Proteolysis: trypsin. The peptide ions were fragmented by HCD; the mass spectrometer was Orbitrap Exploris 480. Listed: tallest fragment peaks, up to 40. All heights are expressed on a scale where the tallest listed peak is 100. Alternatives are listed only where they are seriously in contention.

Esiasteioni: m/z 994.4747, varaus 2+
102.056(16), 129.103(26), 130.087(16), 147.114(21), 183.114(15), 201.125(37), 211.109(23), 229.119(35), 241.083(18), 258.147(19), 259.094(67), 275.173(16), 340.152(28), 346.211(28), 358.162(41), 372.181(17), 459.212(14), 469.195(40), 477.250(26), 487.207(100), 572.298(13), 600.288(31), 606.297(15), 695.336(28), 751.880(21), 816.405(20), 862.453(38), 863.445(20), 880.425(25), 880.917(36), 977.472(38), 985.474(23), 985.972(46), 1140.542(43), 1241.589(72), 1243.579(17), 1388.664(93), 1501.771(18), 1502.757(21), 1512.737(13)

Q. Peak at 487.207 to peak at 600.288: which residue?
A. A difference of 113.081 is observed; it matches leucine or isoleucine (L/I), residue mass 113.084.

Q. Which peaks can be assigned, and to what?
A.
- y(1), 147.11
- y(2), 275.17
- y(3), 346.21
- y(4), 477.25
- y(5), 606.30
- y(7), 862.45
- y(8), 977.47
- y(9), 1140.54
- y(10), 1241.59
- y(11), 1388.66
- y(14)++, 880.43
- b(2), 229.12
- b(3), 358.16
- b(4), 487.21
- b(5), 600.29
- y(1)-H2O, 129.10
- y(1)-NH3, 130.09
- y(2)-NH3, 258.15
- b(2)-H2O, 211.11
- b(3)-H2O, 340.15
- b(4)-H2O, 469.20
- a(1), 102.06
- a(2), 201.13
- a(4), 459.21
- a(5), 572.30
- p-H2O++, 985.47
- p-NH3++, 985.97
- int(EE-H2O), 241.08
- int(EE), 259.09
- int(EEI), 372.18

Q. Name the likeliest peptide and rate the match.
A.
- EVEEIFTYDKQEMAQK [firm, 99%]

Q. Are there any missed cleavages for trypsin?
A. Missed sites: 1, after K10.

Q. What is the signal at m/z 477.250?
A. It is y(4) at m/z 477.250: the last 4 residues (MAQK), charge 1+.

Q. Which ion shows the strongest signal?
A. Assignment for m/z 487.207: b(4), i.e. the first 4 residues (EVEE), charge 1+.

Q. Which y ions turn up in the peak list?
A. y1, y2, y3, y4, y5, y7, y8, y9, y10, y11 and y14.